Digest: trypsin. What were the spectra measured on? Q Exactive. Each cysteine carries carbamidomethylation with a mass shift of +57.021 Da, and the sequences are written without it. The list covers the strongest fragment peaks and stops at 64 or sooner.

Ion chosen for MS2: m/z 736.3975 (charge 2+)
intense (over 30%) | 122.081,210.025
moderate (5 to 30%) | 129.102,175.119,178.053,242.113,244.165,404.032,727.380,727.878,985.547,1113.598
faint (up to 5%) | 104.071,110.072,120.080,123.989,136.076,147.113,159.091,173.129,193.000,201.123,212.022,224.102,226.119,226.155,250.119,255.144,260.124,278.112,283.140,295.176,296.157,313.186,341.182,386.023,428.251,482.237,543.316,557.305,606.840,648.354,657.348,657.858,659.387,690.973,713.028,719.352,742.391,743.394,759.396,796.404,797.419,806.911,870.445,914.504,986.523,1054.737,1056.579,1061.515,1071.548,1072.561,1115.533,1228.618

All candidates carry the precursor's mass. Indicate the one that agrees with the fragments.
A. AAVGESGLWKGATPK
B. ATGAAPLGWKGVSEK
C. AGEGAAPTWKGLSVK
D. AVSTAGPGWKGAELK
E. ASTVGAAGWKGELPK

E
Counting the matched b and y ions gives 3 for A, 1 for B, 1 for C, 4 for D and 13 for E.

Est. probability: 99%
What each peak is:
y1-H2O: 129.102
y1: 147.113
imm W: 159.091
y2-H2O: 226.155
b3-H2O: 242.113
y2: 244.165
b3: 260.124
b4-H2O: 341.182
int. KGEL: 428.251
y5: 543.316
y11²⁺: 557.305
y12²⁺: 606.840
y13-H2O²⁺: 648.354
precursor-H2O²⁺: 727.380
precursor-NH3²⁺: 727.878
y8: 914.504
y9: 985.547
b11: 986.523
y10: 1056.579
y11: 1113.598
b12: 1115.533
b13: 1228.618